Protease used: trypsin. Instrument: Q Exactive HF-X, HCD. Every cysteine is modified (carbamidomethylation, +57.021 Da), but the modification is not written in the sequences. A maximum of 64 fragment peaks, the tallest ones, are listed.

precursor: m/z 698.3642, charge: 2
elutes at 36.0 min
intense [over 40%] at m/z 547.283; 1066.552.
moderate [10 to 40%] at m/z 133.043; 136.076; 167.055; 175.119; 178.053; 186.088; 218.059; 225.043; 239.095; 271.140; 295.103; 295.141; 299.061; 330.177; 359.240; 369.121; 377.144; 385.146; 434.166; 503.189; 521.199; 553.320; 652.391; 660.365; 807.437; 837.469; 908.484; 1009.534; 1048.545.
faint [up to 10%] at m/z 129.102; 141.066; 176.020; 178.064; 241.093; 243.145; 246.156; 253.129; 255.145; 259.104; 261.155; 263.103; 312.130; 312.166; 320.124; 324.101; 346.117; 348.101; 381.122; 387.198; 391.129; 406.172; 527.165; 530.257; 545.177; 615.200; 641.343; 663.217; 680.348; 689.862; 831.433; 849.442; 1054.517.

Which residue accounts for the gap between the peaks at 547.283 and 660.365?
Gap 113.082: leucine or isoleucine (L/I), residue mass 113.084.

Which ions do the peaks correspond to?
y10 1066.552; y5 547.283; y8 908.484; y6 660.365; b2 330.177; y9 1009.534; y1 175.119; y7 807.437; y10-H2O 1048.545; b3 387.198; b7 849.442; y5-NH3 530.257; b7-H2O 831.433; b2-H2O 312.166

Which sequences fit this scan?
SK[GG]GTTFLPSTSR
Probability: 99%

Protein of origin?
chitin synthase (A0A0F7SY79), residues 573 to 584.

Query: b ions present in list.
b2, b3 and b7.